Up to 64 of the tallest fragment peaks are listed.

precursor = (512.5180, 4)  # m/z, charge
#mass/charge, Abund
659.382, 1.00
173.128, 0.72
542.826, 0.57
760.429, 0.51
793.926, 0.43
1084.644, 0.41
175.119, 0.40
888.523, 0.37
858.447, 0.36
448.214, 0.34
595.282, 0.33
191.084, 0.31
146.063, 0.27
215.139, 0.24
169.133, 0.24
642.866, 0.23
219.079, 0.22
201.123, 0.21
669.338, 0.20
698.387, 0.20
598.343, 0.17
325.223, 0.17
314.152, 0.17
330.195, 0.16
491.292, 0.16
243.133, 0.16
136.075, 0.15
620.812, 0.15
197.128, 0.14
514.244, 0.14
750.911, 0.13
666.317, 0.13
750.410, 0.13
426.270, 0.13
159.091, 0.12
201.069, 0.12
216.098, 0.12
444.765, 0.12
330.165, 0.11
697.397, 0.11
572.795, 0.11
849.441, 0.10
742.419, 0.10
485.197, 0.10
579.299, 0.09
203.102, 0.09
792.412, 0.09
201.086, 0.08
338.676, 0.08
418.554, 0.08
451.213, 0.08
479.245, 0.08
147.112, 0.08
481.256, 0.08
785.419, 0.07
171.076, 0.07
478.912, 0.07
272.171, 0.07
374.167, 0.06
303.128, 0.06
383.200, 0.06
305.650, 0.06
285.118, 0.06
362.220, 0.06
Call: MSLESSQAEPVKTPASTKR
ID confidence: 99%
Modified residues: none
Chemical formula: C85H147N25O31S
Monoisotopic mass: 2046.0416 Da
Precursor mass error: +0.7 ppm
Matched intensity: 74%
Cleavages seen: 11 of 18
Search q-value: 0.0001
Protein: Proliferation marker protein Ki-67 (Mki67, E9PVX6)
Neutral mass: 2046.043 Da
Interpreted peaks:
175.119 → y1
491.292 → y4
659.382 → y6
330.195 → y6(2+)
760.429 → y7
888.523 → y8
444.765 → y8(2+)
1084.644 → y10
542.826 → y10(2+)
362.220 → y10(3+)
642.866 → y12(2+)
750.410 → y14(2+)
793.926 → y15(2+)
858.447 → y16(2+)
219.079 → b2
742.419 → y7-18
598.343 → y11-18(2+)
698.387 → y13-17(2+)
785.419 → y15-17(2+)
849.441 → y16-18(2+)
201.069 → b2-18
314.152 → b3-18
191.084 → a2
169.133 → int. PV-28
173.128 → int. SL-28
197.128 → int. PV
201.086 → int. AE
201.123 → int. SL
215.139 → int. LE-28
216.098 → int. SQ
243.133 → int. LE
285.118 → int. SSQ-18
303.128 → int. SSQ
325.223 → int. PVK
330.165 → int. SLE
374.167 → int. SSQA
426.270 → int. PVKT
750.911 → y14(2+) 13C

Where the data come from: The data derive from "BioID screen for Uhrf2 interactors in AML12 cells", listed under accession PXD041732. Biological source: Mus musculus. Cells lysed in BioID buffer; biotinylated proteins captured on streptavidin Dynabeads, washed, on-bead trypsin digestion overnight; peptides in 3% acetonitrile/0.1% formic acid analysed by LC-MS/MS on a Q Exactive HF. Recorded for this sample: strain: AML12; material: hepatocyte cell line cells; genotype: doxycycline-inducible Uhrf2-BioID; treatment: doxycycline + MG-132; dose: doxycycline 10 ug/ml, MG-132 5 uM; medium: DMEM, 10% FBS, 1% penicillin/streptomycin, 50 uM biotin; extract: streptavidin pull-down of biotinylated proteins. The proteins had been digested by trypsin. Recorded on Q Exactive HF.